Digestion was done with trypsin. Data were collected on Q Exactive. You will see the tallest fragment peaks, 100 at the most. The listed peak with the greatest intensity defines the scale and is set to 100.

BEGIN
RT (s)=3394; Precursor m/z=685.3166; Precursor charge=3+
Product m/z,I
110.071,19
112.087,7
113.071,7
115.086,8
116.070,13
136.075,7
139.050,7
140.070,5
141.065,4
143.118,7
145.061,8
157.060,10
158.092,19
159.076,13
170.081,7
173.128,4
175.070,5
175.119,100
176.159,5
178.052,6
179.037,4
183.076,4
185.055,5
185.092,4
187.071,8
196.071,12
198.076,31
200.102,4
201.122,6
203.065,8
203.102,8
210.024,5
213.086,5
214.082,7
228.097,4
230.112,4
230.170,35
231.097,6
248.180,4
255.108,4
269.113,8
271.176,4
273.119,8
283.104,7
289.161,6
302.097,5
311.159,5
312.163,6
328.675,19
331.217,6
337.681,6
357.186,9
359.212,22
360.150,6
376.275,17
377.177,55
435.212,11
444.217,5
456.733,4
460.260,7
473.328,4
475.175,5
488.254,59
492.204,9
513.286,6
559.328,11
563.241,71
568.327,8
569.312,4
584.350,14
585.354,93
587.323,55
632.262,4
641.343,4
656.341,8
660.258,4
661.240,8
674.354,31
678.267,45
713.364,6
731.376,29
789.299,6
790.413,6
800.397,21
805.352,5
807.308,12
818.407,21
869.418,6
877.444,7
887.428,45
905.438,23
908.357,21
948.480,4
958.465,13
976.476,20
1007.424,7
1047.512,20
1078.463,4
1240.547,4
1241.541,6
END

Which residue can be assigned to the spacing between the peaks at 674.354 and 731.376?
The two peaks differ by 57.022; this matches glycine (G), residue mass 57.021.

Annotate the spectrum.
| m/z | ion |
|---|---|
| 112.087 | imm. R-NH3 |
| 141.065 | int SA-H2O |
| 145.061 | int SG |
| 157.060 | int SS-H2O |
| 158.092 | y1-NH3 |
| 159.076 | int SA |
| 173.128 | int VT-CO |
| 175.070 | int SS |
| 175.119 | y1 |
| 185.055 | int DS-H2O |
| 187.071 | int N(+0.98)A |
| 201.122 | int VT |
| 203.065 | int DS |
| 203.102 | int TE-CO |
| 213.086 | int TE-H2O |
| 230.112 | int SAA |
| 230.170 | tag ion |
| 231.097 | int TE |
| 273.119 | y2-NH3 |
| 302.097 | int N(+0.98)AD |
| 331.217 | a1 |
| 359.212 | b1 |
| 360.150 | y3-NH3 |
| 377.177 | y3 |
| 460.260 | a2 |
| 475.175 | y4-NH3 |
| 488.254 | b2 |
| 492.204 | y4 |
| 559.328 | a3 |
| 563.241 | y5 |
| 569.312 | b3-H2O |
| 587.323 | b3 |
| 656.341 | b4-H2O |
| 660.258 | y6-H2O |
| 661.240 | y6-NH3 |
| 674.354 | b4 |
| 678.267 | y6 |
| 713.364 | b5-H2O |
| 731.376 | b5 |
| 789.299 | y7-H2O |
| 790.413 | a6 |
| 800.397 | b6-H2O |
| 807.308 | y7 |
| 818.407 | b6 |
| 877.444 | a7 |
| 887.428 | b7-H2O |
| 905.438 | b7 |
| 908.357 | y8 |
| 948.480 | a8 |
| 958.465 | b8-H2O |
| 976.476 | b8 |
| 1007.424 | y9 |
| 1047.512 | b9 |
| 1078.463 | y10 |

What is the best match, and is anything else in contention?
- (+229.16)-EEVSGSSAAVTEN(+0.98)ADSDR, 0.99

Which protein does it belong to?
Protein ITPRID2 (ITPRID2, P28290), residues 361 to 378.